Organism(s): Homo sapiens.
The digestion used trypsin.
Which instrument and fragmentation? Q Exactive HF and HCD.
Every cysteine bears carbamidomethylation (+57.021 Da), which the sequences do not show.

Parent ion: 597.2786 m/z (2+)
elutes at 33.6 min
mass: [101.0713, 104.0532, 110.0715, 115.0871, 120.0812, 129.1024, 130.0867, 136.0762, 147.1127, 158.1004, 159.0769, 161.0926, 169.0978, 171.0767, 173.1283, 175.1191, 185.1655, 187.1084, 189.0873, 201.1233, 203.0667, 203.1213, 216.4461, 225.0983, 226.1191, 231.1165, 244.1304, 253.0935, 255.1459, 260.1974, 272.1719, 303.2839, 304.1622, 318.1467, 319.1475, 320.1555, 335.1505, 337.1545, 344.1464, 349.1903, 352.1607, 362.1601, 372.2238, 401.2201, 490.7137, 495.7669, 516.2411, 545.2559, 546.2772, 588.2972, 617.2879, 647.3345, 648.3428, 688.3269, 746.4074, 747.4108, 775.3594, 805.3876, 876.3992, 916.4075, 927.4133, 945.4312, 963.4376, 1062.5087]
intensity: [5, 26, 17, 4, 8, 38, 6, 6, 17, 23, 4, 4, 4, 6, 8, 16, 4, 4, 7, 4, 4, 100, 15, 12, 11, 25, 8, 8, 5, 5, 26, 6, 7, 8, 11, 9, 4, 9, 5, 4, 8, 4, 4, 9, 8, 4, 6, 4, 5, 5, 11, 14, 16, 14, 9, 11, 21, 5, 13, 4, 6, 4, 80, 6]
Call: MVSTSATDEPR
Confidence in the match: 99%
Precursor mass error: +2.7 ppm; Share of listed intensity explained: 51%; Bonds covered: 9 of 10; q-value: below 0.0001; Protein: Patatin-like phospholipase domain-containing protein 6 (PNPLA6, Q8IY17); Location: 370-380; Taxon: Homo sapiens; Precursor neutral mass: 1192.543 Da
Assignments:
ion	m/z
imm M	104.0532
SA internal	159.0769
ST-CO internal	161.0926
VS-H2O internal	169.0978
ST-H2O internal	171.0767
y1	175.1191
VS internal	187.1084
ST internal	189.0873
a2	203.1213
b2	231.1165
y2-NH3	255.1459
y2	272.1719
b3	318.1467
y4	516.2411
y5	617.2879
y6	688.3269
y7	775.3594
y8	876.3992
y9-H2O	945.4312
y9	963.4376
y10	1062.5087